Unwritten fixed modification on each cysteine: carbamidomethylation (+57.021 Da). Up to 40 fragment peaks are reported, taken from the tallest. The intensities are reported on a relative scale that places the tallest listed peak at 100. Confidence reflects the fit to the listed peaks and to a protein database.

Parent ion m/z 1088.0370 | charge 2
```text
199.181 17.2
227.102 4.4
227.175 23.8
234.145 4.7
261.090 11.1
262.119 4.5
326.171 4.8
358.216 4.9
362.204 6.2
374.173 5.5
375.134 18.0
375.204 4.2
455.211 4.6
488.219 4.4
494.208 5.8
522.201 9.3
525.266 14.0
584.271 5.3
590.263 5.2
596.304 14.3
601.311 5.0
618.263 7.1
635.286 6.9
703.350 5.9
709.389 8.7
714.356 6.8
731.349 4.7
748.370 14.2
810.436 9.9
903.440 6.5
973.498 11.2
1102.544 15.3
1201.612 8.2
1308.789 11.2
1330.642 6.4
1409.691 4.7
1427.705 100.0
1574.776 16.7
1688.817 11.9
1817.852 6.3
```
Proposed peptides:
- LIMENFPEVEYTLAYQSK (prob. 99%)
Chemical formula: C100H151N21O31S
Mass error: -0.5 ppm
Bond coverage: 15 of 17
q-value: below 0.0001
From protein: Ferrochelatase (hemH, O67083)
Measured neutral mass: 2174.059 Da
Stretches of unproven order: S17-K18
Ion assignments: [(199.181, "a2"), (227.102, "internal PE"), (227.175, "b2"), (234.145, "y2"), (261.090, "internal ME"), (262.119, "internal NF"), (326.171, "internal PEV"), (358.216, "b3"), (362.204, "y3"), (374.173, "internal IME"), (375.134, "internal MEN"), (455.211, "internal PEVE"), (488.219, "internal IMEN"), (522.201, "internal MENF"), (525.266, "y4"), (584.271, "b5-NH3"), (596.304, "y5"), (709.389, "y6"), (714.356, "y12++"), (731.349, "b6-NH3"), (748.370, "b6"), (810.436, "y7"), (973.498, "y8"), (1102.544, "y9"), (1201.612, "y10"), (1330.642, "y11"), (1409.691, "y12-H2O"), (1427.705, "y12"), (1574.776, "y13"), (1688.817, "y14"), (1817.852, "y15")]

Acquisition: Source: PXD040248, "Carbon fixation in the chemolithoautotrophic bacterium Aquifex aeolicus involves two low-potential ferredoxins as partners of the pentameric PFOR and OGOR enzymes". Sample organism: Aquifex aeolicus. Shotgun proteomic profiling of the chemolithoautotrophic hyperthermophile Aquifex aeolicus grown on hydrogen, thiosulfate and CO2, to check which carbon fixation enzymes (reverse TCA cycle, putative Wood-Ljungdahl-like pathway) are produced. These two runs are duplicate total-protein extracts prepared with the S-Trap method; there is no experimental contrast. Sample conditions: strain: VF5; material: cells; medium: SME mineral medium with thiosulfate under H2/CO2; time: late exponential phase; extract: total protein extract (5% SDS), S-Trap digestion. Digestion: trypsin. Tandem mass spectra were obtained on Q Exactive by means of HCD fragmentation.